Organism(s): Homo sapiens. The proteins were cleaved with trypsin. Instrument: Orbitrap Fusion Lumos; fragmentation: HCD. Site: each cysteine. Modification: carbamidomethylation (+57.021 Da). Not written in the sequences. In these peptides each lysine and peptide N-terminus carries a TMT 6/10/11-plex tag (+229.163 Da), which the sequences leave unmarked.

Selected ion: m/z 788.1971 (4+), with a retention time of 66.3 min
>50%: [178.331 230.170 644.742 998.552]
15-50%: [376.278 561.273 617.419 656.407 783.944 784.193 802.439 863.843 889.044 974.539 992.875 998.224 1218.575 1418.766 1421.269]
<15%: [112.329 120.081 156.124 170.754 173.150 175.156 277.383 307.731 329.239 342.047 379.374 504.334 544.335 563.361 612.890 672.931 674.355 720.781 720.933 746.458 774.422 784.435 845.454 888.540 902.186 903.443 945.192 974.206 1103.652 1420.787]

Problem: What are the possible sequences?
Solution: SEDLDNSIDKTEAGIKELQK (secure)

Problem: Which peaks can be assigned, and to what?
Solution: {"whole tag": 230.170, "y1+": 376.278, "y2+": 504.334, "b3+": 561.273, "y3+": 617.419, "y11+++": 644.742, "y8++": 672.931, "b4+": 674.355, "y13+++": 720.781, "y4+": 746.458, "p-NH3++++": 783.944, "p-NH3++++ 13C": 784.193, "y17+++": 863.843, "y18+++": 902.186, "b6+": 903.443, "y19+++": 945.192, "b9+": 1218.575}